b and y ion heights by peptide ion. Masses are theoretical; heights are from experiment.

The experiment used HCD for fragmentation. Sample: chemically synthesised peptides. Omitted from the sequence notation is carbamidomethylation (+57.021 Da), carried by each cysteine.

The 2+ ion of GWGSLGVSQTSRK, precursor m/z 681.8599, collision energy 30
147.113 36 (y1)
244.108 345 (b2)
301.130 97 (b3)
303.214 23 (y2)
388.162 131 (b4)
390.246 51 (y3)
431.741 68 (y8^2+)
488.283 133 (y9^2+)
491.294 90 (y4)
501.246 66 (b5)
531.799 151 (y10^2+)
558.267 38 (b6)
560.309 493 (y11^2+)
619.352 104 (y5)
653.349 93 (y12^2+)
657.336 42 (b7)
706.384 653 (y6)
805.453 191 (y7)
862.474 999 (y8)
975.558 271 (y9)
1062.590 114 (y10)
1119.612 457 (y11)
1216.607 24 (b12)

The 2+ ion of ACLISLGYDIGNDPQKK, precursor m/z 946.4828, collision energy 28
147.113 35 (y1)
232.075 462 (b2)
275.208 68 (y2)
345.159 999 (b3)
458.243 227 (b4)
500.319 871 (y4)
545.275 181 (b5)
615.346 72 (y5)
617.807 29 (y11^2+)
658.359 103 (b6)
674.349 48 (y12^2+)
715.381 55 (b7)
717.865 197 (y13^2+)
729.389 47 (y6)
774.407 195 (y14^2+)
786.410 302 (y7)
830.949 186 (y15^2+)
878.444 47 (b8)
899.495 337 (y8)
910.964 53 (y16^2+)
993.471 97 (b9)
1014.521 271 (y9)
1106.555 62 (b10)
1177.585 213 (y10)
1234.606 855 (y11)
1347.690 229 (y12)
1392.646 70 (b13)
1434.722 601 (y13)
1547.806 110 (y14)
1660.891 28 (y15)

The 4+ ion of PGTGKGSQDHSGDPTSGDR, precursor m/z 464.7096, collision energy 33
155.081 86 (b2)
175.119 188 (y1)
217.603 35 (y4^2+)
256.129 35 (b3)
268.127 21 (y5^2+)
290.146 31 (y2)
313.151 48 (b4)
316.654 190 (y6^2+)
322.486 30 (b10^3+)
347.167 233 (y3)
351.497 17 (b11^3+)
370.504 21 (b12^3+)
374.167 13 (y7^2+)
408.846 570 (b13^3+)
414.696 17 (b9^2+)
434.199 999 (y4)
441.246 36 (b5)
483.225 99 (b10^2+)
526.741 52 (b11^2+)
535.247 299 (y5)
586.926 24 (y18^3+)
612.766 885 (b13^2+)
632.300 297 (y6)
661.292 41 (b14^2+)
708.293 15 (y14^2+)
711.816 10 (b15^2+)
747.327 17 (y7)
804.348 24 (y8)
828.385 41 (b9)
891.380 19 (y9)

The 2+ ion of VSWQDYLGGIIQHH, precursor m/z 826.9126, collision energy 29
156.077 287 (y1)
187.108 49 (b2)
293.136 283 (y2)
373.187 38 (b3)
381.206 7 (y7^2+)
421.194 188 (y3)
437.748 13 (y8^2+)
501.246 67 (b4)
519.280 8 (y9^2+)
534.278 294 (y4)
576.793 19 (y10^2+)
616.273 128 (b5)
640.823 86 (y11^2+)
647.362 55 (y5)
704.384 239 (y6)
733.862 231 (y12^2+)
761.405 999 (y7)
777.378 156 (y13^2+)
779.336 70 (b6)
874.489 512 (y8)
892.420 44 (b7)
1006.463 22 (b9)
1037.553 326 (y9)
1119.547 25 (b10)
1152.580 512 (y10)
1232.631 14 (b11)
1280.638 144 (y11)
1466.718 30 (y12)
1497.749 17 (b13)
1553.750 14 (y13)

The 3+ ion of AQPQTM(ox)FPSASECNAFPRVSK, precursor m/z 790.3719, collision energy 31
147.113 63 (y1)
200.103 667 (b2)
234.145 69 (y2)
293.687 36 (y5^2+)
367.221 46 (y6^2+)
402.740 49 (y7^2+)
459.761 39 (y8^2+)
489.314 55 (y4)
539.777 193 (y9^2+)
586.367 868 (y5)
604.298 63 (y10^2+)
647.814 126 (y11^2+)
683.333 38 (y12^2+)
726.849 71 (y13^2+)
733.436 469 (y6)
775.375 771 (y14^2+)
804.473 257 (y7)
848.909 345 (y15^2+)
918.516 287 (y8)
922.427 138 (y16^2+)
972.951 578 (y17^2+)
1036.980 102 (y18^2+)
1068.485 65 (b19^2+)
1078.546 273 (y9)
1085.506 999 (y19^2+)
1207.589 78 (y10)
1294.621 157 (y11)
1365.658 45 (y12)
1452.690 72 (y13)
1549.743 393 (y14)
1696.811 59 (y15)

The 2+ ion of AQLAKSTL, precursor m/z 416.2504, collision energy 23
132.102 77 (y1)
200.103 776 (b2)
233.150 13 (y2)
313.187 99 (b3)
316.703 8 (y6^2+)
320.182 17 (y3)
380.732 37 (y7^2+)
384.224 18 (b4)
448.277 108 (y4)
519.314 342 (y5)
599.351 12 (b6)
632.398 999 (y6)
700.399 47 (b7)

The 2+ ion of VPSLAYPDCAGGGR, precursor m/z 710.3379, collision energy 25
175.119 3 (y1)
197.128 77 (b2)
284.160 72 (b3)
289.162 4 (y3)
346.183 16 (y4)
395.169 33 (y8^2+)
397.245 96 (b4)
417.220 24 (y5)
468.282 222 (b5)
476.701 54 (y9^2+)
512.219 4 (y10^2+)
568.761 15 (y11^2+)
577.251 77 (y6)
612.277 12 (y12^2+)
631.345 229 (b6)
660.804 609 (y13^2+)
692.278 32 (y7)
728.398 4 (b7)
789.331 999 (y8)
843.425 22 (b8)
952.394 527 (y9)
1023.431 375 (y10)
1074.492 3 (b10)
1136.515 76 (y11)
1223.547 224 (y12)
1320.600 24 (y13)

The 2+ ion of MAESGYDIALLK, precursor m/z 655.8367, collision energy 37
147.113 326 (y1)
203.085 999 (b2)
260.197 401 (y2)
332.127 247 (b3)
373.281 383 (y3)
419.159 79 (b4)
444.318 558 (y4)
476.181 54 (b5)
557.402 310 (y5)
672.429 279 (y6)
754.271 17 (b7)
835.492 103 (y7)
892.514 220 (y8)
979.546 386 (y9)
1108.589 170 (y10)
1179.626 127 (y11)

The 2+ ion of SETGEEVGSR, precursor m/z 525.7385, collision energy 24
175.119 22 (y1)
217.082 668 (b2)
262.151 31 (y2)
318.130 152 (b3)
319.172 214 (y3)
375.151 31 (b4)
417.701 503 (y8^2+)
418.241 152 (y4)
482.223 32 (y9^2+)
504.194 32 (b5)
547.283 196 (y5)
633.236 31 (b6)
676.326 111 (y6)
732.305 30 (b7)
733.348 459 (y7)
834.395 999 (y8)